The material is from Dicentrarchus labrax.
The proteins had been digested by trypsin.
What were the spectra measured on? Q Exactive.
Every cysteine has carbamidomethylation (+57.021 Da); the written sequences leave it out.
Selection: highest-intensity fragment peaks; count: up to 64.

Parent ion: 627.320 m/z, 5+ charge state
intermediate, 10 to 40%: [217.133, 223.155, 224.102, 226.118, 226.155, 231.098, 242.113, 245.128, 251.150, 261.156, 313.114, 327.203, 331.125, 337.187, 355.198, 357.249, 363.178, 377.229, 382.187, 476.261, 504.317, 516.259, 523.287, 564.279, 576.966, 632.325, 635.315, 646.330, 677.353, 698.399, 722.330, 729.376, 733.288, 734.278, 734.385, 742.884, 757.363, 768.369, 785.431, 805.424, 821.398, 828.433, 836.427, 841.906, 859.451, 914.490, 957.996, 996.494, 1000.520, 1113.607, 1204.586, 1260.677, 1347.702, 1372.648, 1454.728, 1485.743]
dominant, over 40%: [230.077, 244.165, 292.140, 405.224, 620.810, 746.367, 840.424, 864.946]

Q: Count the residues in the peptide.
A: A total of 29 residues.

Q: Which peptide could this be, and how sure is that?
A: DNTEPGHIPGSISVPFHSFLSQSGHFLPK
Estimated probability: 0.99
Close rivals: nothing close

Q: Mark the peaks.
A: 224.102 is internal-PGS-H2O, 226.155 is y2-H2O+, 230.077 is b2+, 242.113 is internal-PGS, 244.165 is y2+, 292.140 is internal-PGH, 313.114 is b3-H2O+, 331.125 is b3+, 355.198 is internal-IPGS, 357.249 is y3+, 382.187 is internal-PFH, 405.224 is internal-PGHI, 504.317 is y4+, 576.966 is y15+++, 698.399 is y6+, 729.376 is internal-PFHSFL, 733.288 is b7-H2O+, 734.278 is b7-NH3+, 742.884 is y13++, 785.431 is y7+, 859.451 is y24+++, 864.946 is y15++, 957.996 is y17++, 1000.520 is y9+, 1113.607 is y10+, 1260.677 is y11+, 1347.702 is y12+

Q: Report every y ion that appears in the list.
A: y2, y3, y4, y6, y7, y9, y10, y11, y12, y13, y15, y17 and y24.

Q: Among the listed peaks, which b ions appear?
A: b2 and b3.

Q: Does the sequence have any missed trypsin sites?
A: There are none.